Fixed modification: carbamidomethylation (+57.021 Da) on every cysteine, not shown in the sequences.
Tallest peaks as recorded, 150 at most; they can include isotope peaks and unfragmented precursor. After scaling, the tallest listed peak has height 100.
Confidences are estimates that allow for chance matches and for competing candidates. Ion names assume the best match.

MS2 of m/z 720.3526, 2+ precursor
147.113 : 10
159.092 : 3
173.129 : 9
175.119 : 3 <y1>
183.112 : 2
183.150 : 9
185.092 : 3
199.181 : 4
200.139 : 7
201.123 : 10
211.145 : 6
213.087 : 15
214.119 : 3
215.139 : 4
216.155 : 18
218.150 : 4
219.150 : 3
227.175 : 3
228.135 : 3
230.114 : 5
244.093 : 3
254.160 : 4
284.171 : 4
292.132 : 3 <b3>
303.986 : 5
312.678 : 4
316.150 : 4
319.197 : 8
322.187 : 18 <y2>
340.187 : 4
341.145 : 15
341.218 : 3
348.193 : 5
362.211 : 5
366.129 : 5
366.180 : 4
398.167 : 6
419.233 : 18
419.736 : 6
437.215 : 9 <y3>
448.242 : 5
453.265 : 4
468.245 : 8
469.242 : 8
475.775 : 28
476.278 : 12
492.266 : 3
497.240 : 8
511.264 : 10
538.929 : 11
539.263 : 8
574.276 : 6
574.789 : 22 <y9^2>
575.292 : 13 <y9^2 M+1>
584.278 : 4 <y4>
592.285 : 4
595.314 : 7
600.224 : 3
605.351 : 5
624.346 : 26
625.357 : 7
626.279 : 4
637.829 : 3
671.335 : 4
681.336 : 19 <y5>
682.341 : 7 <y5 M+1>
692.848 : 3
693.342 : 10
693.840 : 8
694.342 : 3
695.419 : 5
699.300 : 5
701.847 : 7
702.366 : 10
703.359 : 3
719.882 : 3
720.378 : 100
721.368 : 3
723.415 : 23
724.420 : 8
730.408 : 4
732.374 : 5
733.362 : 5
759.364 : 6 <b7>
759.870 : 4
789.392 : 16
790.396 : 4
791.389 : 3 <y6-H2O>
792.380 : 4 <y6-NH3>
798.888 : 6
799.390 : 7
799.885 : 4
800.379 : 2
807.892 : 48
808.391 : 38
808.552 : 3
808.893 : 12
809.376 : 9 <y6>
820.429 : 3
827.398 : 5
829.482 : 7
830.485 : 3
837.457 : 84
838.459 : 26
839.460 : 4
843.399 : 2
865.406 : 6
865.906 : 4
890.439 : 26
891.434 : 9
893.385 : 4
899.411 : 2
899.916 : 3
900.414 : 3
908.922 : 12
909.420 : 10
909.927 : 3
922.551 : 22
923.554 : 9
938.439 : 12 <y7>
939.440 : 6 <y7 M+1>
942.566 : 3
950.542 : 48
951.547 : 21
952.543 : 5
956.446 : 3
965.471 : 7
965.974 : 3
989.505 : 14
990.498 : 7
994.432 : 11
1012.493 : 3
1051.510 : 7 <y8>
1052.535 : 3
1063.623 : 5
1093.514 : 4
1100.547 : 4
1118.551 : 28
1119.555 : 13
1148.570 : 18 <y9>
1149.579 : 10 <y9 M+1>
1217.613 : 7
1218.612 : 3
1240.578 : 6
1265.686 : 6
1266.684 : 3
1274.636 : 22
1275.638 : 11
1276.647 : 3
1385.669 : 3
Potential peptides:
  AGYPLEQPFDFR (prob. 0.90)
Chemical formula: C68H94N16O19
Mass error: +1.8 ppm
Matched intensity: 12%
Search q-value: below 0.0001
Organism: Bos taurus
Precursor neutral mass: 1438.691 Da
Residues whose order the peaks leave open: A1-Y3
Apparently also in the isolation window: RPQELVNLLSDPDQGVEVTGHFETAK/4 at m/z 720.62, with 147.11 y1, 218.15 y2, 254.16 b2, 319.20 y3, 448.24 y4, 511.26 b4, 624.35 b5, 723.42 b6, 789.39 y7, 837.46 b7, 890.44 y8, 950.54 b8, 989.51 y9, 1063.62 b9, 1118.55 y10, 1217.61 y11, 1265.69 b11, 1274.64 y12

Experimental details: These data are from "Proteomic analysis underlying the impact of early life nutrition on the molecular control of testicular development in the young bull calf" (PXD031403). The sample originates from Bos taurus. Experimental condition: material: testes parenchyma. Peptides were produced with trypsin as the protease. Fragmentation by HCD; spectra measured on Q Exactive.